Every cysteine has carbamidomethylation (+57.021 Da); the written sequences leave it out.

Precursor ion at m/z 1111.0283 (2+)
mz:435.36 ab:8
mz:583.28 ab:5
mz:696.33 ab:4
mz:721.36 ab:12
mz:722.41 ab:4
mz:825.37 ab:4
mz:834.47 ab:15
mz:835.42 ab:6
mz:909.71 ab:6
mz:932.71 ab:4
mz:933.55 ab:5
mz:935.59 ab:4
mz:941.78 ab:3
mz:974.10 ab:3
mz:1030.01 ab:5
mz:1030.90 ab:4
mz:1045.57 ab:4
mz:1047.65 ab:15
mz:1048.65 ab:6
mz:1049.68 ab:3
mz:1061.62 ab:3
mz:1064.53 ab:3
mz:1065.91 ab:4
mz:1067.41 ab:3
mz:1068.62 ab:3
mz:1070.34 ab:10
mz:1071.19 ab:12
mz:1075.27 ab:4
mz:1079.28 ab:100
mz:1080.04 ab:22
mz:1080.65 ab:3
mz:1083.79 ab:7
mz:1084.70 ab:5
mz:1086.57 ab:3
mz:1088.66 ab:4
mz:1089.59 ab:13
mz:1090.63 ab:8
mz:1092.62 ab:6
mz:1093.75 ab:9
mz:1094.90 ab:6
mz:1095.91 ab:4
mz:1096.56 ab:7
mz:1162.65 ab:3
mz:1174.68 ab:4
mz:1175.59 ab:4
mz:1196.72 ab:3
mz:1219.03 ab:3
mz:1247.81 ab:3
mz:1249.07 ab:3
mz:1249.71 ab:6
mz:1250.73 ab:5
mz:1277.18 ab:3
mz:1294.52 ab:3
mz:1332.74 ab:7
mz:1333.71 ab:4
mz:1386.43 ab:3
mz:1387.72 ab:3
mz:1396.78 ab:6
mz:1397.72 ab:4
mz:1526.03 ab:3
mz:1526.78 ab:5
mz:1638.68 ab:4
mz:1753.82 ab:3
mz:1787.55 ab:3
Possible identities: {"[-17.0265]-QVEKDLEM[+15.9949]SDNVLNGDLFR": "99%"}
Modified residues: cyclisation to pyroglutamate on the N-terminus and oxidation on M8
Formula: C94H149N25O35S
Calculated mass: 2220.0369 Da
Precursor error: +2.3 ppm
Intensity explained: 27%
Bonds covered: 11 of 18
Observed mass: 2220.042 Da
Order not shown by the fragments: Q1-K4, N14-D16, L17-R19
Identified fragments: 435.36 -> y3, 721.36 -> y6, 834.47 -> y7, 933.55 -> y8, 1047.65 -> y9, 1162.65 -> y10, 1249.71 -> y11, 1396.78 -> y12, 1753.82 -> y15, 583.28 -> b5, 696.33 -> b6, 825.37 -> b7, 1174.68 -> b10, 1387.72 -> b12, 722.41 -> y6 iso1, 835.42 -> y7 iso1, 1048.65 -> y9 iso1, 1250.73 -> y11 iso1, 1397.72 -> y12 iso1

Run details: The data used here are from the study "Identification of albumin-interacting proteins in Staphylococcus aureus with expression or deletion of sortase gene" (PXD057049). Organism of origin: Staphylococcus aureus. Recorded for this sample: genotype: wild type; treatment: albumin bait; extract: albumin pull-down. Peptides were produced with trypsin as the protease. The mass spectrometer used was LTQ Orbitrap Elite, with CID as the fragmentation method. Fragment m/z values are accurate only to about 0.5.